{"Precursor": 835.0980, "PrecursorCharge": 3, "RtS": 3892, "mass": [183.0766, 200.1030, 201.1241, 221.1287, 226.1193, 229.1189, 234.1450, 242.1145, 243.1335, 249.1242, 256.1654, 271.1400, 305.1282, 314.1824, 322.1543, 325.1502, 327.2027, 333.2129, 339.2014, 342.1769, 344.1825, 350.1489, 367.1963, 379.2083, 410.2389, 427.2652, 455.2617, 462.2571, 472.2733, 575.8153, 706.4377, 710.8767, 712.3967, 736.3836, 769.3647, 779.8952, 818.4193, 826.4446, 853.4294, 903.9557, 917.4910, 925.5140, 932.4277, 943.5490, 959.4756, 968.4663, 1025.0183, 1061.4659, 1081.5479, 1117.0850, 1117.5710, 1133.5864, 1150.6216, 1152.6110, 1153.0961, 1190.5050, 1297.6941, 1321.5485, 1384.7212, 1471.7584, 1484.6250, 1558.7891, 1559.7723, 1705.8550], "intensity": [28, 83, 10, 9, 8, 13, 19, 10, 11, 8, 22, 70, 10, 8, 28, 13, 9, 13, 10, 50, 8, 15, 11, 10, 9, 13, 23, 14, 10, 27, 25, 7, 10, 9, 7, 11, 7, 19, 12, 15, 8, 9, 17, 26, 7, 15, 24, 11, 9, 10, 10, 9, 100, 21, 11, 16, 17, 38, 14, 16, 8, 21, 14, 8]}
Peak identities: y2 at 234.15, y3 at 333.21, y4 at 462.26, y6 at 712.40, y7 at 826.44, y8 at 925.51, y10 at 1150.62, y10 2+ at 575.82, y11 at 1297.69, y12 at 1384.72, y13 at 1471.76, y13 2+ at 736.38, y14 at 1558.79, y14 2+ at 779.90, y15 at 1705.86, y15 2+ at 853.43, y16 2+ at 903.96, y17 2+ at 968.47, y18 2+ at 1025.02, y19 2+ at 1081.55, y20 2+ at 1117.09, y21 2+ at 1152.61, b2 at 200.10, b3 at 271.14, b4 at 342.18, b5 at 455.26, y10-NH3 at 1133.59, y17-H2O 2+ at 959.48, b2-NH3 at 183.08, b4-NH3 at 325.15, a4 at 314.18, a5 at 427.27, EV-CO internal at 201.12, TF-CO internal at 221.13, PQ internal at 226.12, EV internal at 229.12, LE internal at 243.13, TF internal at 249.12, AAI internal at 256.17, LET internal at 344.18
Peptide call: AQAAILETFSSSFPQVNHLEVSK
P(correct): 99%
Next best: none found
Chemical formula: C112H175N29O36 | Theoretical neutral mass: 2502.2755 Da | Intensity explained: 71% | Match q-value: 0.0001 | Protein match: Fatty acid synthase (PSYICH_LOCUS3221, A0A9P0G9W7) | Species: Psylliodes chrysocephalus | Measured neutral mass: 2502.272 Da | Order taken from the database: A1-Q2, P14-Q15, H18-L19, S22-K23

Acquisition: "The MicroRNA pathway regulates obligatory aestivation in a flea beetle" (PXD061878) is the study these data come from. The biological material was derived from Psylliodes chrysocephalus. Experimental condition: material: whole body, adult females (pool of 4). Proteins were cut into peptides with trypsin. Tandem mass spectra were obtained on Q Exactive by means of HCD fragmentation.